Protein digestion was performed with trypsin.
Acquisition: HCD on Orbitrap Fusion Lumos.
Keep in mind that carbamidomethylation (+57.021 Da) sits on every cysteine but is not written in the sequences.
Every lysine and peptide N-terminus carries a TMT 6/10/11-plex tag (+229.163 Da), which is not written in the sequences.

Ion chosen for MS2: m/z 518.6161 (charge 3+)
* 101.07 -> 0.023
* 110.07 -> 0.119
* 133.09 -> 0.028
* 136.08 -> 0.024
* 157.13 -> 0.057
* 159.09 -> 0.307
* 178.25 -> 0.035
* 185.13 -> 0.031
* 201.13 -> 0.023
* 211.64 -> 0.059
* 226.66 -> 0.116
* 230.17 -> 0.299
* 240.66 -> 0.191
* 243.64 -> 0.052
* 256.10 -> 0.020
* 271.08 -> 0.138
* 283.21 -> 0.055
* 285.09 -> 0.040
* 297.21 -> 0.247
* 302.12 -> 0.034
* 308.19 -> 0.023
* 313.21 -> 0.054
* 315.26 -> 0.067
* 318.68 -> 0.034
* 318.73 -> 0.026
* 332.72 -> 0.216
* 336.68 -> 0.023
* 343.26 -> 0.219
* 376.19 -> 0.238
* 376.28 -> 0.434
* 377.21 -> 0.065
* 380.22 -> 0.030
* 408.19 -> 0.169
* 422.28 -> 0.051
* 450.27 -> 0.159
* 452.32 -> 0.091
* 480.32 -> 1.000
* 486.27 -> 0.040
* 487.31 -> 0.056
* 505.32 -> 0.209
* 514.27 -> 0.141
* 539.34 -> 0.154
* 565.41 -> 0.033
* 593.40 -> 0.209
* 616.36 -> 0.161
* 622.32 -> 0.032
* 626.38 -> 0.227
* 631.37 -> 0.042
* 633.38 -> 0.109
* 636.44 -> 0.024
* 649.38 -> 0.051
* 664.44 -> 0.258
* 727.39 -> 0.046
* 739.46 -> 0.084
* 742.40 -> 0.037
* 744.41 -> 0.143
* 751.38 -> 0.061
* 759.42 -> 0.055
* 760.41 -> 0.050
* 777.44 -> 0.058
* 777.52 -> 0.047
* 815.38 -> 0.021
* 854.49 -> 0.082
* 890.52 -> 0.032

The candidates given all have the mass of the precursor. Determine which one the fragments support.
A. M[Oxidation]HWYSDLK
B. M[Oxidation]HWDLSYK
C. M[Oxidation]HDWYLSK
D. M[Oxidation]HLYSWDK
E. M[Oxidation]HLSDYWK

Chosen: B (M[Oxidation]HWDLSYK).

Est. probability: 99%
Annotated peaks: 110.07 immonium H | 136.08 immonium Y | 159.09 immonium W | 230.17 tag ion | 376.28 y1 | 377.21 b1 | 408.19 b4^2 | 450.27 b2-CH4SO | 486.27 a2 | 514.27 b2 | 539.34 y2 | 626.38 y3 | 739.46 y4 | 751.38 b4-CH4SO | 815.38 b4 | 854.49 y5